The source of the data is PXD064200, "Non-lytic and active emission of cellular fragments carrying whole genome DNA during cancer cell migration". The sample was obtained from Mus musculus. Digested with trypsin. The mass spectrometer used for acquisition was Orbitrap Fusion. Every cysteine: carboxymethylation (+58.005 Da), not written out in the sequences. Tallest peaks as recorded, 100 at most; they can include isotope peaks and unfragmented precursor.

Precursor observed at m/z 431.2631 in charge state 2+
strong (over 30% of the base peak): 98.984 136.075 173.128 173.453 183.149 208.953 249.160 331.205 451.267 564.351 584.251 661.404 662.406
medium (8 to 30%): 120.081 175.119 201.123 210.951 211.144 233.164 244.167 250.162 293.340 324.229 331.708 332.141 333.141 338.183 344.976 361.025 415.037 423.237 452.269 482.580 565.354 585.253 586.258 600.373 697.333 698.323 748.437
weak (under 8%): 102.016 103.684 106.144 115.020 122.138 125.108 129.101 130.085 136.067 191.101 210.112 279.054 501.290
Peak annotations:
175.119	y1
338.183	y2
451.267	y3
564.351	y4
661.404	y5
331.205	y5(2+)
748.437	y6
201.123	b2
173.128	a2
183.149	internal PL-CO
211.144	internal PL
324.229	internal PLL
136.075	Y immonium
331.708	y5(2+)+i
452.269	y3+i
565.354	y4+i
662.406	y5+i
Leading candidate: LSPLLYR (prob. 0.99)
PTMs: none
Molecular formula: C41H68N10O10
Theoretical neutral mass: 860.5120 Da
Mass error: -0.4 ppm
Share of listed intensity explained: 54%
Bonds covered: 6 of 6